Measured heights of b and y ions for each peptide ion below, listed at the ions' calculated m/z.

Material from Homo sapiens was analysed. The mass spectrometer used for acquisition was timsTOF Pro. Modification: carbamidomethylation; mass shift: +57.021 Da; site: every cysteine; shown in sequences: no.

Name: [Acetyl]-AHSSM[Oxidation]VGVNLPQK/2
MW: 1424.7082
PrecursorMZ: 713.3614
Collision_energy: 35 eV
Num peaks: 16
251.114 47 b2
338.146 61 b3
372.224 100 y3
425.178 51 b4
485.308 38 y4
599.351 71 y5
671.282 28 b6
698.420 28 y6
728.303 26 b7
755.441 87 y7
854.509 58 y8
941.415 14 b9
1001.545 54 y9
1054.499 31 b10
1088.577 24 y10
1175.609 56 y11

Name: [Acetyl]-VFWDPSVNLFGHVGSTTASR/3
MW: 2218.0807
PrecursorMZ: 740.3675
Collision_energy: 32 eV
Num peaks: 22
289.155 43 b2
475.234 41 b3
486.746 37 y10++
535.283 25 y5
560.281 6 y11++
590.261 50 b4
616.823 51 y12++
622.315 30 y6
673.844 83 y13++
679.337 43 y7
766.894 38 y15++
774.346 6 b6
778.405 29 y8
815.421 100 y16++
872.934 31 y17++
873.414 75 b7
915.464 15 y9
965.974 45 y18++
972.486 20 y10
1039.508 32 y19++
1119.554 13 y11
1346.681 20 y13

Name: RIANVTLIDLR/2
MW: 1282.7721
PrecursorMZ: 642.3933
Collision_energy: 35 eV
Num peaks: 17
288.203 100 y2
341.230 14 b3
403.230 17 y3
455.272 3 b4
516.314 19 y4
554.341 15 b5
629.398 5 y5
655.389 11 b6
730.446 14 y6
768.473 9 b7
829.514 5 y7
881.557 11 b8
943.557 5 y8
996.584 49 b9
1014.594 26 y9
1109.668 9 b10
1127.678 13 y10

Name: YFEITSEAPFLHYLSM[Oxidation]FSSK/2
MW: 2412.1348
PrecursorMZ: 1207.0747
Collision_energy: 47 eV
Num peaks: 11
321.177 50 y3
440.182 61 b3
468.245 50 y4
702.313 75 y6
741.345 100 b6
815.397 56 y7
870.388 61 b7
978.460 29 y8
1038.478 40 b9
1115.519 43 y9
1185.546 19 b10

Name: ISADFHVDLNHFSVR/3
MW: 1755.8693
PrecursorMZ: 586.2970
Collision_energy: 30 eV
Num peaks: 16
361.219 100 y3
387.187 27 b4
443.209 64 b8++
508.288 20 y4
543.788 53 y9++
612.318 59 y10++
645.347 49 y5
685.852 71 y11++
743.365 10 y12++
759.390 22 y6
770.383 33 b7
778.884 48 y13++
822.400 63 y14++
872.474 40 y7
987.501 90 y8
1086.569 23 y9

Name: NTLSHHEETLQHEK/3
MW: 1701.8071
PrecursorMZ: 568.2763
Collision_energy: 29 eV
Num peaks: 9
378.206 84 y6++
413.214 94 y3
644.307 100 y10++
654.357 27 y5
687.823 94 y11++
744.365 61 y12++
755.405 62 y6
884.447 69 y7
1150.549 43 y9

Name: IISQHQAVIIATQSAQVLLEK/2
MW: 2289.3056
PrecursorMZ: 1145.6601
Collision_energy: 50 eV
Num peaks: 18
276.155 89 y2
389.239 87 y3
502.324 51 y4
579.325 100 b5
601.392 53 y5
707.383 36 b6
778.421 72 b7
877.489 51 b8
887.520 33 y8
990.573 39 b9
1015.578 76 y9
1103.657 15 b10
1116.626 28 y10
1174.694 64 b11
1275.742 84 b12
1300.747 59 y12
1413.831 47 y13
1583.937 55 y15

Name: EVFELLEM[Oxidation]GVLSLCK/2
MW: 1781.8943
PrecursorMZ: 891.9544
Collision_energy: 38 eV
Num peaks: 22
229.118 78 b2
307.143 58 y2
376.187 56 b3
420.228 100 y3
505.229 58 b4
507.260 48 y4
618.313 52 b5
620.344 83 y5
719.412 42 y6
731.397 29 b6
776.433 63 y7
860.440 33 b7
923.469 46 y8
1007.475 15 b8
1052.511 37 y9
1064.497 33 b9
1163.565 31 b10
1165.596 21 y10
1276.649 22 b11
1278.680 39 y11
1407.722 31 y12
1554.791 17 y13

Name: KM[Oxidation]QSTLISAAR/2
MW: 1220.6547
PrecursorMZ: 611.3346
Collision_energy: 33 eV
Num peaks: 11
404.225 100 y4
517.309 40 y5
592.276 52 b5
630.393 56 y6
705.360 69 b6
731.441 69 y7
818.444 13 b7
818.473 76 y8
946.532 57 y9
976.513 40 b9
1093.567 27 y10

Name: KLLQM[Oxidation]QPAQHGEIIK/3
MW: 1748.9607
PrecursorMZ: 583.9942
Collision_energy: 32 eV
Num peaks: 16
260.197 64 y2
348.706 100 y6++
355.270 89 b3
373.281 45 y3
379.715 57 b6++
496.780 48 y9++
559.345 37 y5
596.319 77 b10++
634.327 67 y11++
696.404 43 y6
745.893 47 b13++
754.898 54 y13++
758.423 41 b6
824.462 32 y7
855.476 63 b7
992.552 40 y9

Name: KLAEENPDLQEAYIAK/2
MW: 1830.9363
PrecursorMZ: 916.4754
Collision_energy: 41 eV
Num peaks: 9
313.223 100 b3
494.297 85 y4
565.334 85 y5
571.309 69 b5
685.352 39 b6
822.436 73 y7
1010.515 15 b9
1138.574 36 b10
1147.599 39 y10

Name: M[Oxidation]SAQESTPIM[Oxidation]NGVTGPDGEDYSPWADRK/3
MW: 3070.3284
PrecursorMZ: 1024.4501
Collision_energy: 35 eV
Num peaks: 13
306.112 53 b3
511.756 56 y8++
563.213 44 b5
569.270 100 y9++
662.302 63 y11++
751.293 39 b7
768.342 34 y13++
772.410 22 y6
796.852 44 y14++
847.376 31 y15++
1022.505 56 y8
1161.029 48 y21++
1319.590 53 y24++